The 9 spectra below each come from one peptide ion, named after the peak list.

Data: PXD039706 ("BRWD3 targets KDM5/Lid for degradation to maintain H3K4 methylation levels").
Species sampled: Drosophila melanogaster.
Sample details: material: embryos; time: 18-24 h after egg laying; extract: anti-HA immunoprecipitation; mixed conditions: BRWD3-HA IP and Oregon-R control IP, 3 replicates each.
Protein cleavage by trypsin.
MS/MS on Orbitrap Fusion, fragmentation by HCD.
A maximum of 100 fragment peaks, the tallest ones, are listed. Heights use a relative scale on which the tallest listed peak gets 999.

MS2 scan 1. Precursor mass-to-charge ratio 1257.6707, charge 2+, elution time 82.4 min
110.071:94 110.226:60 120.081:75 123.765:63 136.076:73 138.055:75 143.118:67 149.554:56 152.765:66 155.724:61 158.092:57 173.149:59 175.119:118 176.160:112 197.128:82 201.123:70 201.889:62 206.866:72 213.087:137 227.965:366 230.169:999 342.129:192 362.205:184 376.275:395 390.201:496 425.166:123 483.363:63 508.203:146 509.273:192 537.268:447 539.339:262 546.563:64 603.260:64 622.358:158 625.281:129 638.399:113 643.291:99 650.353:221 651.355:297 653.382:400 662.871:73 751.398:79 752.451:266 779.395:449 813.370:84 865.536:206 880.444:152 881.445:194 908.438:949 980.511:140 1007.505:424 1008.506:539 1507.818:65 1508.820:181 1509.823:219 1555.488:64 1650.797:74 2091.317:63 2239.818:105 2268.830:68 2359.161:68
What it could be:
  (+229.16)-C(+57.02)FIEEVPDETTVIVNYK(+229.16) (high, 90%)
Intensity explained: 62%
Residues whose order the peaks leave open: P7-V12
Annotated peaks: 376.275 is y1, 539.339 is y2, 653.382 is y3, 752.451 is y4, 865.536 is y5, 1507.818 is y11, 390.201 is b1, 537.268 is b2, 650.353 is b3, 779.395 is b4, 908.438 is b5, 1007.505 is b6, 362.205 is a1, 509.273 is a2, 622.358 is a3, 751.398 is a4, 880.444 is a5, 197.128 is internal-VP, 201.123 is internal-TV, 213.087 is internal-PD, 342.129 is internal-PDE, 643.291 is internal-PDETTV, 120.081 is imm(F), 136.076 is imm(Y), 230.169 is cleaved tag

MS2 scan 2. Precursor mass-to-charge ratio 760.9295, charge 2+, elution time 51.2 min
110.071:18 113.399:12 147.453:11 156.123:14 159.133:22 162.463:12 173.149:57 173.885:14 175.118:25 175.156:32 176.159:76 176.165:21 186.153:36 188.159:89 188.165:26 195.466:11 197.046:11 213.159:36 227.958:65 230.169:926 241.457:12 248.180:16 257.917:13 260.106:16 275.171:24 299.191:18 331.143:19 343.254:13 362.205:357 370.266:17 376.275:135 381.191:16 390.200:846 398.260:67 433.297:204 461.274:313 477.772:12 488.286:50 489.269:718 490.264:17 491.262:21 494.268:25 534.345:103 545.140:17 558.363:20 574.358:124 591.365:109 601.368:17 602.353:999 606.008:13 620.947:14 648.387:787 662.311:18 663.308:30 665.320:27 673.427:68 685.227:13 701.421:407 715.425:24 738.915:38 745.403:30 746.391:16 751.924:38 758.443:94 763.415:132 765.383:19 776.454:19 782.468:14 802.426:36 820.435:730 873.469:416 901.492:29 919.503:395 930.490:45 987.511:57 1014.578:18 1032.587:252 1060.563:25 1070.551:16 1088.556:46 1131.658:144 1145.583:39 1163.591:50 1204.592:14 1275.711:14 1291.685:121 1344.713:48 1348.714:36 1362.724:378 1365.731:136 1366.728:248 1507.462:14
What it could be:
  (+229.16)-C(+57.02)VLVGDGGTGK(+229.16) (very high, 99%)
Intensity explained: 79%
Source protein: GTP-binding nuclear protein Ran (Ran, Q9VZ23)
Residues whose order the peaks leave open: none
Annotated peaks: 376.275 is y1, 433.297 is y2, 534.345 is y3, 591.365 is y4, 648.387 is y5, 763.415 is y6, 820.435 is y7, 919.503 is y8, 1032.587 is y9, 1131.658 is y10, 390.200 is b1, 489.269 is b2, 602.353 is b3, 701.421 is b4, 758.443 is b5, 873.469 is b6, 930.490 is b7, 987.511 is b8, 1088.556 is b9, 1145.583 is b10, 745.403 is y6-H2O, 746.391 is y6-NH3, 802.426 is y7-H2O, 901.492 is y8-H2O, 1014.578 is y9-H2O, 1070.551 is b9-H2O, 362.205 is a1, 461.274 is a2, 574.358 is a3, 673.427 is a4, 1060.563 is a9, 751.924 is p-H2O 2+, 213.159 is internal-VL, 230.169 is cleaved tag

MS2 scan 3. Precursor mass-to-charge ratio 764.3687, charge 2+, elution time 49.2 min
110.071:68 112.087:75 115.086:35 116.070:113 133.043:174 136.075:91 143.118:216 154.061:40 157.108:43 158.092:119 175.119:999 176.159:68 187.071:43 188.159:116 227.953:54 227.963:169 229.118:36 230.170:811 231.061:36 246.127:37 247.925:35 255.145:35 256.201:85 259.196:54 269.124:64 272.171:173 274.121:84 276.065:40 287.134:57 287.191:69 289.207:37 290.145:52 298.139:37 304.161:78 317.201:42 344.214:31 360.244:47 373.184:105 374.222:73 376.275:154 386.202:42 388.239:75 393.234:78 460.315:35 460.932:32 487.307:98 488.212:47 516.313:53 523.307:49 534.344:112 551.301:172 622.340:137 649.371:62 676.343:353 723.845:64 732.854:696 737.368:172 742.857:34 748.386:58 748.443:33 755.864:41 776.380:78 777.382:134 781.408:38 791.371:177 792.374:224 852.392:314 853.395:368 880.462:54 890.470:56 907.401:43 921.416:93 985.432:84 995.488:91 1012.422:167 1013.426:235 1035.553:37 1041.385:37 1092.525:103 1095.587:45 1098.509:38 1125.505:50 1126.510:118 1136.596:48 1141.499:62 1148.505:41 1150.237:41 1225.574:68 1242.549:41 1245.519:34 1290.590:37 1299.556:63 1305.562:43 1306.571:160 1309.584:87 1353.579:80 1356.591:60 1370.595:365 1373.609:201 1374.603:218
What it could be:
  (+229.16)-GTYADDC(+57.02)LVER (very high, 99%)
Intensity explained: 39%
Source protein: rRNA-processing protein FCF1 homolog (Bka, Q9VL75)
Residues whose order the peaks leave open: none
Annotated peaks: 175.119 is y1, 304.161 is y2, 516.313 is y4, 676.343 is y5, 791.371 is y6, 287.191 is b1, 388.239 is b2, 551.301 is b3, 622.340 is b4, 737.368 is b5, 852.392 is b6, 1012.422 is b7, 1125.505 is b8, 157.108 is y1-H2O, 158.092 is y1-NH3, 287.134 is y2-NH3, 386.202 is y3-NH3, 259.196 is a1, 360.244 is a2, 523.307 is a3, 112.087 is imm(R-NH3), 133.043 is imm(C(cam)), 136.075 is imm(Y), 230.170 is cleaved tag

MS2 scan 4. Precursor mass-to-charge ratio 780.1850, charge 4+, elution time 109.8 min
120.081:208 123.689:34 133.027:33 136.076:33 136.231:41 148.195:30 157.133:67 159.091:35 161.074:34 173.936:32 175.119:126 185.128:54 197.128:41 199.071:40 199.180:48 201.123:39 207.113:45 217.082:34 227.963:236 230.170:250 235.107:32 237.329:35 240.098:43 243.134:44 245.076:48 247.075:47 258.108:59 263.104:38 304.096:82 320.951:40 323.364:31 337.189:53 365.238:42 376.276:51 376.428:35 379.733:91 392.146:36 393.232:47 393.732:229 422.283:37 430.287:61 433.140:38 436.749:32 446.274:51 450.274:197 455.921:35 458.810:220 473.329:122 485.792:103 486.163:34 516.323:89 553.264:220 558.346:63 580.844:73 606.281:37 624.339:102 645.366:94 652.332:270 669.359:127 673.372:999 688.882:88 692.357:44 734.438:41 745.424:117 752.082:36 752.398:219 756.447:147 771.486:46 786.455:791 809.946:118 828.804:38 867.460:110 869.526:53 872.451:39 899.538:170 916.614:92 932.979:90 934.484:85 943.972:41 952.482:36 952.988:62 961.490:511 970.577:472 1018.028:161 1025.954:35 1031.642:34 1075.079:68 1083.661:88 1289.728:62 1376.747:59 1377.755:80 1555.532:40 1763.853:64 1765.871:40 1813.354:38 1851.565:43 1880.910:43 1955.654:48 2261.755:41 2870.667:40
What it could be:
  (+229.16)-SLQDIIAILGMDELSEEDK(+229.16)LTVAR (very high, 99%)
Intensity explained: 57%
Residues whose order the peaks leave open: S1-L2, K19-L20, T21-A23
Annotated peaks: 175.119 is y1, 446.274 is y4, 916.614 is y6, 458.810 is y6 2+, 1031.642 is y7, 516.323 is y7 2+, 580.844 is y8 2+, 1289.728 is y9, 645.366 is y9 2+, 1376.747 is y10, 688.882 is y10 2+, 745.424 is y11 2+, 809.946 is y12 2+, 867.460 is y13 2+, 932.979 is y14 2+, 961.490 is y15 2+, 1018.028 is y16 2+, 430.287 is b2, 558.346 is b3, 673.372 is b4, 786.455 is b5, 899.538 is b6, 970.577 is b7, 1083.661 is b8, 952.482 is y15-H2O 2+, 157.133 is internal-IA-CO, 185.128 is internal-IA, 199.071 is internal-SE-H2O, 201.123 is internal-LS, 217.082 is internal-SE, 243.134 is internal-EL, 245.076 is internal-DE, 247.075 is internal-MD, 304.096 is internal-GMD, 433.140 is internal-GMDE, 230.170 is cleaved tag, 952.988 is y15-H2O 2+ iso1, 1377.755 is y10 iso1

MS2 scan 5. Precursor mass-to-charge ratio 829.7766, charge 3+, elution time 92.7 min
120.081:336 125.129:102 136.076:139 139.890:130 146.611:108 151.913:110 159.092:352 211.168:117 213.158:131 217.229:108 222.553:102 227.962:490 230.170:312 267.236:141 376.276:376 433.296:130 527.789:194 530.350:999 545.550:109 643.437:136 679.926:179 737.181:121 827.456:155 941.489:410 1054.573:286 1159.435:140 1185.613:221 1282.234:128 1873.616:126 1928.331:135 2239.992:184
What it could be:
  (+229.16)-NPDGTLNLMIWEC(+57.02)AIPGK(+229.16) (high, 90%)
Intensity explained: 48%
Source protein: Dorsal interacting protein 4 (lwr, Q7KNM2)
Residues whose order the peaks leave open: N1-N7, I10-A14
Annotated peaks: 376.276 is y1, 433.296 is y2, 530.350 is y3, 643.437 is y4, 941.489 is b7, 1054.573 is b8, 1185.613 is b9, 159.092 is imm(W), 230.170 is cleaved tag

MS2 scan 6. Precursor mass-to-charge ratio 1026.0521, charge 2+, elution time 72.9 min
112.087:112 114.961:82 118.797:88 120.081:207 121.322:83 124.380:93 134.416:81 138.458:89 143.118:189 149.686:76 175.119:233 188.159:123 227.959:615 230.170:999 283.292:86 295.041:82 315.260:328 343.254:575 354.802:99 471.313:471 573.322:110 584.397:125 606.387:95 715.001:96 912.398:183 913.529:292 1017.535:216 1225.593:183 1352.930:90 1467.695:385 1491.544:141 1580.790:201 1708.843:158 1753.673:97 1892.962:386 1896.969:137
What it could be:
  (+229.16)-LQINQSIIFC(+57.02)NSTQR (very high, 99%)
Intensity explained: 61%
Source protein: ATP-dependent RNA helicase me31b (me31B, P23128)
Residues whose order the peaks leave open: N4-Q5, F9-Q14
Annotated peaks: 175.119 is y1, 912.398 is y7, 1225.593 is y10, 1467.695 is y12, 1580.790 is y13, 1708.843 is y14, 343.254 is b1, 471.313 is b2, 584.397 is b3, 913.529 is b6, 315.260 is a1, 1017.535 is p-NH3 2+, 112.087 is imm(R-NH3), 120.081 is imm(F), 230.170 is cleaved tag

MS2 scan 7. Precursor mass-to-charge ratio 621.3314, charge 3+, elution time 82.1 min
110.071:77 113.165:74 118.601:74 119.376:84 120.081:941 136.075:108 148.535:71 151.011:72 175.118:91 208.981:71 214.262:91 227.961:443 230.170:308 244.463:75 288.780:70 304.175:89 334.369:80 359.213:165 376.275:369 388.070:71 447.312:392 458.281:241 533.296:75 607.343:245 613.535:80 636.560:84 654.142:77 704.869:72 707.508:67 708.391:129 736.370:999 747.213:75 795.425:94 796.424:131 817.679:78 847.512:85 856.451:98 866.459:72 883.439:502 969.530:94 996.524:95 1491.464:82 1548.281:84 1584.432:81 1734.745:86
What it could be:
  (+229.16)-EVYDFLASTC(+57.02)AK(+229.16) (very high, 99%)
Intensity explained: 63%
Source protein: Aconitate hydratase, mitochondrial (mAcon1, Q9VIE8)
Residues whose order the peaks leave open: Y3-D4
Annotated peaks: 376.275 is y1, 447.312 is y2, 607.343 is y3, 304.175 is y3 2+, 708.391 is y4, 795.425 is y5, 866.459 is y6, 359.213 is b1, 458.281 is b2, 736.370 is b4, 883.439 is b5, 996.524 is b6, 120.081 is imm(F), 136.075 is imm(Y), 230.170 is cleaved tag

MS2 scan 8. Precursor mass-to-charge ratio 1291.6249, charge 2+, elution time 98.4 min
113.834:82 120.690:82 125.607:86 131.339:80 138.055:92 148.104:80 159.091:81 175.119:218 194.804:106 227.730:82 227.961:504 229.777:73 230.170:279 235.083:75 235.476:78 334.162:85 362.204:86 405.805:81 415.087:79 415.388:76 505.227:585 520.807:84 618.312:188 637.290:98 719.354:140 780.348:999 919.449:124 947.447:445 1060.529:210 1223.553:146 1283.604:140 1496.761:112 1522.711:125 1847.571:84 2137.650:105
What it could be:
  (+229.16)-C(+57.02)DLTNNLWLNLTDGSIMC(+57.02)GR (high, 90%)
Intensity explained: 61%
Source protein: Ubiquitin carboxyl-terminal hydrolase (Usp5, Q9VZU7)
Residues whose order the peaks leave open: C1-D2, W8-L9, N10-D13, G14-G19
Annotated peaks: 175.119 is y1, 780.348 is y7, 1223.553 is y11, 1522.711 is y13, 505.227 is b2, 618.312 is b3, 719.354 is b4, 947.447 is b6, 1060.529 is b7, 362.204 is a1, 919.449 is a6, 159.091 is imm(W), 230.170 is cleaved tag

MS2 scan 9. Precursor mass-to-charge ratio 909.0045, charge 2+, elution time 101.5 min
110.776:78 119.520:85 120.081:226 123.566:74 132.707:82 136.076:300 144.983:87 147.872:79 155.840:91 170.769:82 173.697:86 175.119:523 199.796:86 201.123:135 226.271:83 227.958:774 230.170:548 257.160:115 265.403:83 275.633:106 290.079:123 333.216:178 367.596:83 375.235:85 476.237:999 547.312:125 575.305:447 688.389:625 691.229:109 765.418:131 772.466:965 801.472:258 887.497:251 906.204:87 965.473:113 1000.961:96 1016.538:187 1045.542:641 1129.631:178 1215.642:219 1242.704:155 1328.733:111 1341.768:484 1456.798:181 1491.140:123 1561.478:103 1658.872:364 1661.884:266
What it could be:
  (+229.16)-MDVLIEDLGLNTVR (very high, 99%)
Intensity explained: 63%
Source protein: RE11181p (CG18633, Q8SXK9)
Residues whose order the peaks leave open: L8-G9, T12-V13
Annotated peaks: 175.119 is y1, 375.235 is y3, 772.466 is y7, 887.497 is y8, 1016.538 is y9, 1242.704 is y11, 1341.768 is y12, 1456.798 is y13, 476.237 is b2, 575.305 is b3, 688.389 is b4, 801.472 is b5, 1045.542 is b7, 1215.642 is b9, 1328.733 is b10, 257.160 is y2-NH3, 333.216 is a1, 547.312 is a3, 201.123 is internal-TV, 230.170 is cleaved tag